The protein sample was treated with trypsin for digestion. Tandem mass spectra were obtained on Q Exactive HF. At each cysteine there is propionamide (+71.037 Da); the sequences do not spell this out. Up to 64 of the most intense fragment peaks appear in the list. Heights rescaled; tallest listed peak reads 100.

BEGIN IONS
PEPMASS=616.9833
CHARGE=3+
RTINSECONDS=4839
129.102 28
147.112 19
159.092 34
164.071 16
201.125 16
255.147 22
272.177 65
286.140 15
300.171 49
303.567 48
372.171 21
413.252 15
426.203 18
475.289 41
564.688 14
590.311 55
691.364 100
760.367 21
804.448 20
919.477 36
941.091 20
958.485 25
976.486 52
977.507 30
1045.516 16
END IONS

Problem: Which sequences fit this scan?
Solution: WLLAEM(ox)LGDLTDSQLK (99%)

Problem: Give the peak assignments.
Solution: 129.102: y1-H2O; 147.112: y1; 159.092: immonium W; 272.177: a2; 286.140: internal LGD; 300.171: b2; 413.252: b3; 475.289: y4; 590.311: y5; 691.364: y6; 760.367: b6; 804.448: y7; 919.477: y8; 958.485: y9-H2O; 976.486: y9; 1045.516: b9

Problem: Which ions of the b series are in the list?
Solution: b2, b3, b6 and b9.

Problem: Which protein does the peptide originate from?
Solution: Eukaryotic translation initiation factor 3 subunit K (EIF3K, Q3T0V3), residues 156 to 171.

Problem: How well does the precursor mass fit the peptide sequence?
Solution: Against the calculated m/z of 616.9852, the error is -3.2 ppm.